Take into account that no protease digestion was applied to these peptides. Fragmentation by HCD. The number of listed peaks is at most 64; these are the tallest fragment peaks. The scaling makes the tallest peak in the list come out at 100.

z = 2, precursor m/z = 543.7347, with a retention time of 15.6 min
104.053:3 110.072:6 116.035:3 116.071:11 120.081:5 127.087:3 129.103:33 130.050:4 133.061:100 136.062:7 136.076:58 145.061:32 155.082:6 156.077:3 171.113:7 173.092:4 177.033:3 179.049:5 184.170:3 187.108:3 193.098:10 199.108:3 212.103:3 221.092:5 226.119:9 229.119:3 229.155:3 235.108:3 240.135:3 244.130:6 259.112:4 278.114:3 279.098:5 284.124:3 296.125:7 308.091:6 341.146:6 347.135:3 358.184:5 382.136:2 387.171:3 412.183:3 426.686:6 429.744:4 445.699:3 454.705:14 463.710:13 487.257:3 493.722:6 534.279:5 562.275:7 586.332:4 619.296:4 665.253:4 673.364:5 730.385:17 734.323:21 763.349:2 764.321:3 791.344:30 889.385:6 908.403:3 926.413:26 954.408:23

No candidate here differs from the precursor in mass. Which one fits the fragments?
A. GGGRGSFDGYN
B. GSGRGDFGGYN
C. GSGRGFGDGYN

Choice C (GSGRGFGDGYN). b and y ions matched in the spectrum: 7 for A, 7 for B and 9 for C.

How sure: secure, 99%
Peak identities:
ion	m/z
y1	133.061
immonium Y	136.076
b2	145.061
b9	791.344
a10	926.413
b10	954.408
b8	734.323
internal GY-CO	193.098
y2	296.125
b6	562.275
y2-NH3	279.098
a6	534.279
b4	358.184
internal GY	221.092
immonium F	120.081
b7	619.296
y1-NH3	116.035
b9-H2O 2+	387.171
y2-H2O	278.114
a9	763.349